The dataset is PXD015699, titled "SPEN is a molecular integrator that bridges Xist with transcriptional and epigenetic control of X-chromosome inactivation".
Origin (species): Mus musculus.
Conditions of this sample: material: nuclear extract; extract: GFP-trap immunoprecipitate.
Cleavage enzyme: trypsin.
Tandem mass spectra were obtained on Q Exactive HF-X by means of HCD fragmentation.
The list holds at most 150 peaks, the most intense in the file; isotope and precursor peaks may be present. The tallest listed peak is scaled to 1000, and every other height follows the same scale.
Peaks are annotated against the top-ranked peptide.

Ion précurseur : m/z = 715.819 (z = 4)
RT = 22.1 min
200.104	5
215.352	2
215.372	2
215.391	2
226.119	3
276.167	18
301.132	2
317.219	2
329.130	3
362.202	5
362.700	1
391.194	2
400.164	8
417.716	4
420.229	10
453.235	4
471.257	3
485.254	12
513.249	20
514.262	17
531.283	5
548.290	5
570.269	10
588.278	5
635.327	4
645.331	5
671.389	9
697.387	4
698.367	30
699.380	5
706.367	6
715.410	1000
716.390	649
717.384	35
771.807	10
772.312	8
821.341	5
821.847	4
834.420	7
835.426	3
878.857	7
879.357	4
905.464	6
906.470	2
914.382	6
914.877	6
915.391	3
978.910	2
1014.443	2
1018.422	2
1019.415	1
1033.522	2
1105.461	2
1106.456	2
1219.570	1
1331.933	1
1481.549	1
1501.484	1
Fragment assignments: 276.167 is y(2) +TR, 391.194 is y(3) +D, 1018.422 is y(8), 1105.461 is y(9) +S, 771.807 is y(14)++, 821.341 is y(15)++ +V, 878.857 is y(16)++ +D, 914.382 is y(17)++ +A, 635.327 is b(6), 706.367 is b(7) +A, 834.420 is b(8) +Q, 417.716 is b(8)++, 905.464 is b(9) +A, 453.235 is b(9)++, 1033.522 is b(10) +Q, 1219.570 is b(12) +AD, 772.312 is y(14)++ iso1, 821.847 is y(15)++ iso1, 835.426 is b(8) iso1, 879.357 is y(16)++ iso1, 906.470 is b(9) iso1, 914.877 is y(17)++ iso1, 1106.456 is y(9) iso1
ID: VQAHAQAQAQADVGGEGHSHSCYHDTR - 90%
Formula: C116H174N42O42S | Monoisotopic mass: 2859.2491 Da | Share of listed intensity explained: 6% | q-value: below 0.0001 | Source protein: E3 ubiquitin-protein ligase TRIM35 (Trim35, Q8C006) | Residues the ladder does not order: V1-Q6, G14-H18, H20-H24, T26-R27